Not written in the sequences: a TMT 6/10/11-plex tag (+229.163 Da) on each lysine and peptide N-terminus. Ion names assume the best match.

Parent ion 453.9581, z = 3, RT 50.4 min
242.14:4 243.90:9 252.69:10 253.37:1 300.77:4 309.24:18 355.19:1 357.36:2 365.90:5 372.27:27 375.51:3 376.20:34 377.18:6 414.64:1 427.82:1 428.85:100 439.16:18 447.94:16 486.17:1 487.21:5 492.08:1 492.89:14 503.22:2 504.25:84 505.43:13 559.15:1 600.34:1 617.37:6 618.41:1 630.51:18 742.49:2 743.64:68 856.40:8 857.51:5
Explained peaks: none
Interpretation: no peptide assigned
Precursor neutral mass: 1358.852 Da

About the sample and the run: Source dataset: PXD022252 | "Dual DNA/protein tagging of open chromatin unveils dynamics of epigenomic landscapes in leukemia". Origin (species): Homo sapiens. Sample details: material: nuclear lysate; extract: streptavidin enrichment of biotin-tagged chromatin proteins. Peptides were generated by digestion with trypsin. Spectra were acquired by CID fragmentation; the instrument was LTQ Orbitrap. Expect fragment mass errors of up to 0.5 m/z.